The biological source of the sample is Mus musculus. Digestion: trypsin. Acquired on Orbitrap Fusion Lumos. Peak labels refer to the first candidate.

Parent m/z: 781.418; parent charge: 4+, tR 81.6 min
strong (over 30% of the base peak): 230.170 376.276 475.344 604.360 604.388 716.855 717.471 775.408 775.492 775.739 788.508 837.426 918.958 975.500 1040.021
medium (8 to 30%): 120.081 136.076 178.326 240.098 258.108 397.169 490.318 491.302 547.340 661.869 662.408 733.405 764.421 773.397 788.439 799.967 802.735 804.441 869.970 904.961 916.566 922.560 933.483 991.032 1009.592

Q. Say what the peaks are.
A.
- 376.276: y1 +K(+229.16)
- 475.344: y2 +V
- 604.388: y3 +E
- 717.471: y4 +L
- 788.508: y5 +A
- 916.566: y6 +Q
- 397.169: b1 +(+229.16)-S(+79.97)
- 716.855: b11²⁺
- 773.397: b12²⁺ +L
- 837.426: b13²⁺ +Q
- 918.958: b14²⁺ +Y
- 975.500: b15²⁺ +L
- 1040.021: b16²⁺ +E
- 788.439: b13-H3PO4²⁺
- 869.970: b14-H3PO4²⁺
- 991.032: b16-H3PO4²⁺
- 240.098: EQ-H2O internal
- 258.108: EQ internal
- 136.076: immonium Y
- 230.170: intact tag

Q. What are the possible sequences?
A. (+229.16)-S(+79.97)PTGPLDRDALLQYLEQQALEVK(+229.16) (almost certain)

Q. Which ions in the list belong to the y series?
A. y1, y2, y3, y4, y5 and y6.

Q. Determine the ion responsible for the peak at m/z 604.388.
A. m/z 604.388 = y3; the last 3 residues (EVK), charge 1+.

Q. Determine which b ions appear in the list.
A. b1, b11, b12, b13, b14, b15 and b16.

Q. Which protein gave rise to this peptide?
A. Tropomodulin-4 (Tmod4, Q9JLH8), residues 58 to 80.